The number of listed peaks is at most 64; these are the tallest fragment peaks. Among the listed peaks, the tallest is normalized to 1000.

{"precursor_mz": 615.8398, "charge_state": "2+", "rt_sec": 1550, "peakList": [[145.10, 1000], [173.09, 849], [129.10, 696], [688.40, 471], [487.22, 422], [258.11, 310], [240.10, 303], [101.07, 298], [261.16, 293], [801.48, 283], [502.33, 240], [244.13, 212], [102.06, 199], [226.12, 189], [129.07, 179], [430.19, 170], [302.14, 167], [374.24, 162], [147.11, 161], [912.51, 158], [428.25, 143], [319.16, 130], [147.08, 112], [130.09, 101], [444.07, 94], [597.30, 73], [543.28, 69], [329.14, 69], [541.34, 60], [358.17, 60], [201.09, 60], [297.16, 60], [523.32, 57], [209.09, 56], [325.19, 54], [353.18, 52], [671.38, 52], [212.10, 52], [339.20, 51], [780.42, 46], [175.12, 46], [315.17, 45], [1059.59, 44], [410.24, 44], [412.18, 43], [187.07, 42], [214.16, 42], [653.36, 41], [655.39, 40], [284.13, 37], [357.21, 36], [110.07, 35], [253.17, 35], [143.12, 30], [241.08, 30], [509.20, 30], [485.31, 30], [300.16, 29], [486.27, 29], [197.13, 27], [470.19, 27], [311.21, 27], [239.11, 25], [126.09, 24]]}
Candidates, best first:
  TAEQIADKLNK | 99%
Modified residues: none
Chemical formula: C52H91N15O19
Mass error: +2.8 ppm
Explained intensity: 75%
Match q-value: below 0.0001
Measured neutral mass: 1229.665 Da
What each peak is:
| m/z | ion |
|---|---|
| 145.10 | a2 |
| 173.09 | b2 |
| 129.10 | y1-H2O |
| 688.40 | y6 |
| 258.11 | internal EQ |
| 240.10 | internal EQ-H2O |
| 101.07 | Q immonium |
| 261.16 | y2 |
| 801.48 | y7 |
| 502.33 | y4 |
| 244.13 | y2-NH3 |
| 102.06 | E immonium |
| 430.19 | b4 |
| 302.14 | b3 |
| 374.24 | y3 |
| 147.11 | y1 |
| 912.51 | y8-NH3 |
| 428.25 | internal IADK |
| 130.09 | y1-NH3 |
| 597.30 | b6-NH3 |
| 543.28 | b5 |
| 329.14 | internal AEQ |
| 201.09 | internal AE |
| 671.38 | y6-NH3 |
| 315.17 | internal ADK |
| 412.18 | b4-H2O |
| 187.07 | internal AD |
| 284.13 | b3-H2O |
| 357.21 | y3-NH3 |
| 485.31 | y4-NH3 |
| 300.16 | internal IAD |

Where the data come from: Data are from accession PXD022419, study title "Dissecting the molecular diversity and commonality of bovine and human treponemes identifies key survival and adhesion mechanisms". Sample details: material: cell pellet. Proteins were digested with trypsin. These spectra were measured on Q Exactive.